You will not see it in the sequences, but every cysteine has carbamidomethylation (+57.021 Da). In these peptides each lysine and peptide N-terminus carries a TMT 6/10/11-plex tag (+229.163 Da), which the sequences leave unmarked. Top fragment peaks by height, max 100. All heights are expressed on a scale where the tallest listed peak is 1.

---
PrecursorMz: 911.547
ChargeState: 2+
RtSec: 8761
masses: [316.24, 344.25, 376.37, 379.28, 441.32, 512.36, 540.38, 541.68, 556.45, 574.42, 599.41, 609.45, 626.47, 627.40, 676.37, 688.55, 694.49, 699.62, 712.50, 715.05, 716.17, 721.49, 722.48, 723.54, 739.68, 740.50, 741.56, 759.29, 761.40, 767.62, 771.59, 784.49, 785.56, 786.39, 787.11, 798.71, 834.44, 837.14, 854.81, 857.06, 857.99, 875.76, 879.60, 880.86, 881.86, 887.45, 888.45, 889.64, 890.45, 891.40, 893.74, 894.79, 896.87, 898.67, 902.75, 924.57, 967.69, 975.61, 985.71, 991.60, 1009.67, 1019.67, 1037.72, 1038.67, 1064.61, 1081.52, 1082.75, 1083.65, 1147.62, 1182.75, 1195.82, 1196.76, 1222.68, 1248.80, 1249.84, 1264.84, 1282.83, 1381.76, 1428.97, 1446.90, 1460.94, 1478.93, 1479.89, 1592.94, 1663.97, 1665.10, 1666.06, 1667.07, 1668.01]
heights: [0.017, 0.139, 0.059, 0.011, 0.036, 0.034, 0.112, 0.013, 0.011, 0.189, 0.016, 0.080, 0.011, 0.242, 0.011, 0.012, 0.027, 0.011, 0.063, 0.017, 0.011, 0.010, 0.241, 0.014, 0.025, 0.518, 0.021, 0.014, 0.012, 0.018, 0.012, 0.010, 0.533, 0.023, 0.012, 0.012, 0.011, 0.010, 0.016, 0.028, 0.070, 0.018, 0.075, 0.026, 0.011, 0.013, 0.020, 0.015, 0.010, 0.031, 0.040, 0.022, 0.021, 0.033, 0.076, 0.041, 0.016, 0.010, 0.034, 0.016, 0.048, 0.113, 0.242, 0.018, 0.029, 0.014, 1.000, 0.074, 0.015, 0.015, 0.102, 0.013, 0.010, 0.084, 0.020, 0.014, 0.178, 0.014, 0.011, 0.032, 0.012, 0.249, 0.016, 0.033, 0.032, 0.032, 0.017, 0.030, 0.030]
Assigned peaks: y1 at 376.37, y3 at 574.42, y5 at 785.56, y6 at 898.67, y7 at 985.71, y8 at 1082.75, y9 at 1195.82, y10 at 1282.83, y12 at 1478.93, b1 at 344.25, b2 at 441.32, b3 at 540.38, b4 at 627.40, b5 at 740.50, b7 at 924.57, b8 at 1037.72, b10 at 1248.80, b12 at 1446.90, y8-H2O at 1064.61, b4-H2O at 609.45, b5-H2O at 722.48, b8-H2O at 1019.67, a3 at 512.36, a5 at 712.50, a8 at 1009.67, p-H2O^2 at 902.75, b5+i at 741.56, y5+i at 786.39, b8+i at 1038.67, y8+i at 1083.65, y9+i at 1196.76, b10+i at 1249.84, y12+i at 1479.89
Best candidate: NPVSLPSLPNPTK - 99%
Bonds covered: 10 of 12 | From protein: Activating transcription factor 7-interacting protein 1 (ATF7IP, Q6VMQ6) | Location: 831-843 | Organism: Homo sapiens | Neutral mass: 1821.079 Da | Order not shown by the fragments: P9-N10, P11-T12

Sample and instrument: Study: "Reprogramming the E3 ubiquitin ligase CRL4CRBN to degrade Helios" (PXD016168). The sample under study is from Homo sapiens. Recorded for this sample: run type: fraction series; strain: Jurkat; material: cells; health: T-cell acute lymphoblastic leukemia cell line; time: 4 hours; tmt channels: vehicle (DMSO) x3, ALV1 1 µM, ALV2 1 µM; fraction: 13. Proteins were digested with trypsin. Note that the data were acquired on Orbitrap Fusion Lumos with CID fragmentation. Fragment masses are of low resolution, good to about 0.5 m/z.